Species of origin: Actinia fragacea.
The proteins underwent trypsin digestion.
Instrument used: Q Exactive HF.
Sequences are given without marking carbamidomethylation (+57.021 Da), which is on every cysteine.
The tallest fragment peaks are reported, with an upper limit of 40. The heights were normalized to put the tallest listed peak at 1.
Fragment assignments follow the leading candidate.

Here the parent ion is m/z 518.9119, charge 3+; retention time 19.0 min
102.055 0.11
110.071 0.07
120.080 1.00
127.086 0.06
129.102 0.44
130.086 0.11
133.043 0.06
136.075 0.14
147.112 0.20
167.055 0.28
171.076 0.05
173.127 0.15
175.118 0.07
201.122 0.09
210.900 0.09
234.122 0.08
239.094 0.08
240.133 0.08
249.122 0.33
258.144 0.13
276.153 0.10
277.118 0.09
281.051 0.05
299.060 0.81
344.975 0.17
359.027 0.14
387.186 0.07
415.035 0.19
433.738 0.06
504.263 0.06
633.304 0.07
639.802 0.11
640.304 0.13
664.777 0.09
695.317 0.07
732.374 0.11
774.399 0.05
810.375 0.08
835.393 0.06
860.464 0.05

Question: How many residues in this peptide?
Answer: Residues: 13.

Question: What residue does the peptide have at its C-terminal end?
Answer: Residue: lysine (K).

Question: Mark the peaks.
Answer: 102.055 [imm. E] | 120.080 [imm. F] | 129.102 [y1-H2O] | 130.086 [y1-NH3] | 147.112 [y1] | 249.122 [a2] | 258.144 [y2-H2O] | 276.153 [y2] | 277.118 [b2] | 387.186 [y3-H2O] | 504.263 [y4] | 633.304 [y5] | 639.802 [y11++] | 640.304 [y11++ iso1] | 695.317 [y12-H2O++] | 732.374 [y6] | 860.464 [y7]

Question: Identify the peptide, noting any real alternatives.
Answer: FESSDEKVEVEEK
Confidence: very high
Competing matches: none in contention